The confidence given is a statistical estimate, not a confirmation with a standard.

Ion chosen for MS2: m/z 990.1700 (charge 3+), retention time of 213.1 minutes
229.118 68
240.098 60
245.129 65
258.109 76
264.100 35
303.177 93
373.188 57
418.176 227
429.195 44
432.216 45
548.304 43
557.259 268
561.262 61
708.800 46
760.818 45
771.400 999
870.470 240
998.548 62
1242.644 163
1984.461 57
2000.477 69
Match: DLEQAISQRIQTNNNPFQVPIEEQR with an M+1 precursor
Chance of being right: 60%
Other possibilities: DLEQAISQRIQTNNN(+0.98)PFQVPIEEQR, probability 5%; DLEQAISQRIQTN(+0.98)NNPFQVPIEEQR, probability 5%
Precursor neutral mass: 2967.488 Da (M+1 peak)
Peak annotations (top candidate): 771.400 is y6; 557.259 is b5; 870.470 is y7; 1242.644 is y10; 303.177 is y2; 258.109 is internal-EQ; 229.118 is b2; 245.129 is internal-PF; 561.262 is y4; 240.098 is internal-EQ-H2O; 373.188 is internal-PFQ; 432.216 is y3

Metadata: Taxonomy: Homo sapiens. Enzyme: trypsin. The fragmentation method was HCD.